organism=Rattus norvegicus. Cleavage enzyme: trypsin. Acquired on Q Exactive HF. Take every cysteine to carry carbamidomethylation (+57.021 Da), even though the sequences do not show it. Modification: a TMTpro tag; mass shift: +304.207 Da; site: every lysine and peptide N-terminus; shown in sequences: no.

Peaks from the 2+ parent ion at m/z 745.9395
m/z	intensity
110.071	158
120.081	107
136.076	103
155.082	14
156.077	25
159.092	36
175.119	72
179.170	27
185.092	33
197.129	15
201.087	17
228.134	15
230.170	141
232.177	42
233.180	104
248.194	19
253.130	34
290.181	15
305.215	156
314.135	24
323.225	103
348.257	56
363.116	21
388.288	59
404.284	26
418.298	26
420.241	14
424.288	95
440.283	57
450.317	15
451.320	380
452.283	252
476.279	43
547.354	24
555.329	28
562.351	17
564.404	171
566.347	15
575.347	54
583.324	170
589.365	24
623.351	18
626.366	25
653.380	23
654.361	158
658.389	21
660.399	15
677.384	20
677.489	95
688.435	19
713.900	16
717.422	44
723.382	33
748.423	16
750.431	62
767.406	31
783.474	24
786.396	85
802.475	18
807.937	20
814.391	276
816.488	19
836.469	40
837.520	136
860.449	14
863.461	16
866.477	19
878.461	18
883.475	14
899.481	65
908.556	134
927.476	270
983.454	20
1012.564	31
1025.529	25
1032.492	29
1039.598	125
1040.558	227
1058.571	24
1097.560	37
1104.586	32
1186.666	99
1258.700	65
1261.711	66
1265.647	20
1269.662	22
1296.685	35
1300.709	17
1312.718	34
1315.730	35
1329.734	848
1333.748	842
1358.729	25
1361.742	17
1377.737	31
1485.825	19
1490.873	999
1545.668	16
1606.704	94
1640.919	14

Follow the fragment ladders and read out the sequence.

For precursor m/z 745.9395 and charge 2+: neutral mass 1489.864 Da.

y ladder as read from the C-terminus, with water plus a proton (19.018) as the base:
y1 451.320: +432.302 = K(+304.21)
y2 564.404: +113.084 = L/I
y3 677.489: +113.085 = L/I
y4 837.520: +160.031 = C(+57.02)
y5 908.556: +71.036 = A
y6 1039.598: +131.042 = M
The gap from the last y ion to the whole peptide (MH+) is 451.27, which corresponds to F with the terminal +304.21

b series, N-terminal residue first, counted from a proton (1.007):
b1 452.283: +451.276 = F with the terminal +304.21
b2 583.324: +131.041 = M
b3 654.361: +71.037 = A
b4 814.391: +160.030 = C(+57.02)
b5 927.476: +113.085 = L/I
b6 1040.558: +113.082 = L/I
Going from the last b ion to the whole peptide (MH+ minus water): 432.30 = K(+304.21)

For the matched peptide, FMACLLK, the calculated mass is 1489.865 Da. The masses do not tell L from I, so that choice is not read from the ladders.

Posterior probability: 99%
Fragment assignments:
m/z 451.320: y1+
m/z 564.404: y2+
m/z 677.489: y3+
m/z 837.520: y4+
m/z 908.556: y5+
m/z 1039.598: y6+
m/z 452.283: b1+
m/z 583.324: b2+
m/z 654.361: b3+
m/z 814.391: b4+
m/z 927.476: b5+
m/z 1040.558: b6+
m/z 424.288: a1+
m/z 555.329: a2+
m/z 626.366: a3+
m/z 786.396: a4+
m/z 899.481: a5+
m/z 1012.564: a6+
m/z 1490.873: precursor+
m/z 363.116: int. MAC
m/z 120.081: imm F
m/z 305.215: whole tag